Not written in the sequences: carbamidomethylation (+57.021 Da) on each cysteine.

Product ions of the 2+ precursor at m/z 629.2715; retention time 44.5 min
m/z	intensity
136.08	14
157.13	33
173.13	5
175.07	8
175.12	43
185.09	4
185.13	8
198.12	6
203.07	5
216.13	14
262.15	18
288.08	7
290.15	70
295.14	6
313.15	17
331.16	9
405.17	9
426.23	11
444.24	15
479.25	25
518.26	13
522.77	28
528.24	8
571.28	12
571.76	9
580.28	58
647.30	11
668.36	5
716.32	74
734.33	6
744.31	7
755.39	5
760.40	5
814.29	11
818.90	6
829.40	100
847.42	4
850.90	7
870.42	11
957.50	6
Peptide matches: {"DSKIS(+79.97)ELDDR": "99%"}
Chemical formula: C47H81N14O24P
Calculated monoisotopic mass: 1256.5286 Da
Matched intensity: 79%
Bonds covered: 9 of 9
Source protein: Synaptobrevin (P47194)
Residues: 66-75
Neutral mass: 1256.528 Da
Order not fixed by the main ion series: none
Ion assignments: a2 175.07 | y1 175.12 | int. SK-H2O 198.12 | b2 203.07 | int. SK 216.13 | y2 290.15 | b3-H2O 313.15 | b3 331.16 | y3 405.17 | b4-H2O 426.23 | b4 444.24 | y8-H3PO4²⁺ 479.25 | y4 518.26 | y9-H3PO4²⁺ 522.77 | y8²⁺ 528.24 | y9²⁺ 571.76 | p-H3PO4²⁺ 580.28 | y5 647.30 | y6-H3PO4 716.32 | b7-H3PO4 755.39 | y6 814.29 | y7-H3PO4 829.40 | b8-H3PO4 870.42 | y8-H3PO4 957.50

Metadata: Species listed for the study: Homo sapiens and Doryteuthis pealeii. The peptides come from proteins digested with trypsin. Instrument: Orbitrap Exploris 480 (fragmentation by HCD).